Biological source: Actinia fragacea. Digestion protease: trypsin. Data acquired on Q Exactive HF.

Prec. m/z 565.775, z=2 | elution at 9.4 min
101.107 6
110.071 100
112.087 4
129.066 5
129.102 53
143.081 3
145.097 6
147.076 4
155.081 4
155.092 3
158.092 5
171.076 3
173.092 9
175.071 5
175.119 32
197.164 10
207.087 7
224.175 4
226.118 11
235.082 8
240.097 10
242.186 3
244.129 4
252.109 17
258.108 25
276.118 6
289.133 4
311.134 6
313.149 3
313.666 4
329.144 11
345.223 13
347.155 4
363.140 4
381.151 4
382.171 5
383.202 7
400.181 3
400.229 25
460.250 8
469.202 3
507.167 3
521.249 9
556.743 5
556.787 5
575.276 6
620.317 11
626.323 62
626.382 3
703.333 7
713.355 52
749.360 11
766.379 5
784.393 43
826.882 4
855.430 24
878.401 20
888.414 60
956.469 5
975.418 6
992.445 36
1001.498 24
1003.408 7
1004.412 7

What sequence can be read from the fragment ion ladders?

Precursor m/z = 565.775, charge = 2+, neutral mass = 1129.535 Da.

y fragments, read from the C-terminus, starting with one water and one proton (19.018):
y1 175.119: +156.101 = R
y3 400.229: +225.110 = a gap consistent with P + Q
y5 626.323: +226.094 = a gap consistent with E + P
y6 713.355: +87.032 = S
y7 784.393: +71.038 = A
y8 855.430: +71.037 = A
y9 956.469: +101.039 = T
Beyond the last y ion, up to the whole peptide (MH+): 174.07 = maybe S + S

Starting from a proton (1.007), the b series reads from the N-terminus:
b2 175.071: +174.064 = maybe S + S
b3 276.118: +101.047 = T
b4 347.155: +71.037 = A

Putting the steps together: (174.064 Da)TAAS(226.094 Da)(225.110 Da)R. This is not a full sequence.

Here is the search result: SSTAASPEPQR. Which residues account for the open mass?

SS weighs 174.064, for the gap of 174.064.
PE weighs 226.095, for the gap of 226.094.
PQ weighs 225.111, for the gap of 225.110.
Its calculated mass is 1129.536 Da, and the precursor gives 1129.535.

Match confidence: 99%
Fragment annotation: 112.087 is imm(R-NH3), 147.076 is a2, 158.092 is y1-NH3, 175.071 is b2, 175.119 is y1, 226.118 is internal-TAA-H2O, 244.129 is internal-TAA, 258.108 is b3-H2O, 276.118 is b3, 313.666 is y5++, 329.144 is b4-H2O, 347.155 is b4, 383.202 is y3-NH3, 400.181 is b5-H2O, 400.229 is y3, 626.323 is y5, 713.355 is y6, 766.379 is y7-H2O, 784.393 is y7, 855.430 is y8, 956.469 is y9